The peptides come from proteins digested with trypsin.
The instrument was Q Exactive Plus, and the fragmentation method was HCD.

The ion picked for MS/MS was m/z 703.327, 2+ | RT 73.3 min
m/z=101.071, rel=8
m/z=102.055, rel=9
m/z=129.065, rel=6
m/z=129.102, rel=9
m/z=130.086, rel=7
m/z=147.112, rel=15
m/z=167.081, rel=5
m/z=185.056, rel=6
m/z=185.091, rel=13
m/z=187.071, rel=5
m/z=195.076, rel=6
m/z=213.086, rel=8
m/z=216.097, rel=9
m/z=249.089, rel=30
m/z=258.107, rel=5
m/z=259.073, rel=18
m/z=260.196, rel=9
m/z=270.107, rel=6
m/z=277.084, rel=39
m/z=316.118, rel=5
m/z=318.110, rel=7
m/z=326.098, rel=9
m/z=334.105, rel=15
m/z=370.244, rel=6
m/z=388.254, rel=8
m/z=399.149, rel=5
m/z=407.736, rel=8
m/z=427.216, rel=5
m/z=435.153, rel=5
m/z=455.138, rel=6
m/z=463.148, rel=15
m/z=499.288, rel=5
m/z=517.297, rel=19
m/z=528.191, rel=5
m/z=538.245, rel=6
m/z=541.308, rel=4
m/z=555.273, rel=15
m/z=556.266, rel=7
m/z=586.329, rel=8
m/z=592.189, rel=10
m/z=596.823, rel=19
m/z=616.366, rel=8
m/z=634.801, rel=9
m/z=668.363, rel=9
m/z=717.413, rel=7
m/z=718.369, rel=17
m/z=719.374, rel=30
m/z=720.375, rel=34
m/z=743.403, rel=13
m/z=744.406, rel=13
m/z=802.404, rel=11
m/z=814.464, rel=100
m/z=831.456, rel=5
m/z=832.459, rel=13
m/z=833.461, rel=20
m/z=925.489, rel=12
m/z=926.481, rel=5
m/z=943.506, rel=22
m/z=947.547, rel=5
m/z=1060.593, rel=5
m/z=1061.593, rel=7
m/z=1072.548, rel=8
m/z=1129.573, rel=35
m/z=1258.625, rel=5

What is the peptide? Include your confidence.
1. M[Oxidation]EGEEPTVEQIK 99%

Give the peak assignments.
814.464 y7+, 277.084 b2+, 1129.573 y10+, 249.089 a2+, 943.506 y8+, 517.297 y4+, 259.073 b2-H2O+, 463.148 b4+, 555.273 int. PTVEQ, 334.105 b3+, 147.112 y1+, 925.489 y8-H2O+, 592.189 b5+, 668.363 int. PTVEQI, 129.102 y1-H2O+, 260.196 y2+, 102.055 imm. E, 101.071 imm. Q, 388.254 y3+, 1072.548 y9+, 213.086 b2-CH4SO+, 407.736 y7++, 616.366 y5+, 717.413 y6+, 130.086 y1-NH3+, 270.107 b3-CH4SO+, 370.244 y3-H2O+, 435.153 a4+, 427.216 int. EPTV, 187.071 int. EG, 499.288 y4-H2O+, 926.481 y8-NH3+, 399.149 b4-CH4SO+, 528.191 b5-CH4SO+, 258.107 int. EQ

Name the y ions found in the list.
y1, y2, y3, y4, y5, y6, y7, y8, y9 and y10.

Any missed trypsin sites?
The peptide contains none.

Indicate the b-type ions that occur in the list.
b2, b3, b4 and b5.